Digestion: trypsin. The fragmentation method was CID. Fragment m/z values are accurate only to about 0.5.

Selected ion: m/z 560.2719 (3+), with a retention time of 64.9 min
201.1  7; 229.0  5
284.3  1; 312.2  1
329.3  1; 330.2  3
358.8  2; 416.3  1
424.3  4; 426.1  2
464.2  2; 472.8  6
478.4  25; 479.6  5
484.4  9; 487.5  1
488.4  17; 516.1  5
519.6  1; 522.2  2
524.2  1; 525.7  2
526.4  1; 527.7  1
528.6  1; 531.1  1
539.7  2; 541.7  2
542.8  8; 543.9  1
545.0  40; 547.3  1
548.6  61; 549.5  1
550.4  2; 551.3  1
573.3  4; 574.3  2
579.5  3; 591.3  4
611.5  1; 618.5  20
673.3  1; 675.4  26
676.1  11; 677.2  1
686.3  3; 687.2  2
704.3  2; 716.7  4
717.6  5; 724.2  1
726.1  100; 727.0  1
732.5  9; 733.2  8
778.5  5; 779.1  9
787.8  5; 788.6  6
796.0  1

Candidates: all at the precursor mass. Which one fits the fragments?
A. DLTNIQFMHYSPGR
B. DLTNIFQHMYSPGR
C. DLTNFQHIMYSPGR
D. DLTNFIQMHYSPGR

Pick D, DLTNFIQMHYSPGR.

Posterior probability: 0.99
Fragment assignments: [(726.1, "y12 2+"), (545.0, "y9 2+"), (675.4, "y11 2+"), (478.4, "y12-H2O 3+"), (618.5, "y10 2+"), (488.4, "y8 2+"), (676.1, "b11 2+"), (484.4, "y12 3+"), (201.1, "a2"), (229.0, "b2"), (424.3, "y7 2+"), (591.3, "b5"), (573.3, "b5-H2O"), (579.5, "y5"), (330.2, "b3"), (686.3, "b6-H2O"), (704.3, "b6")]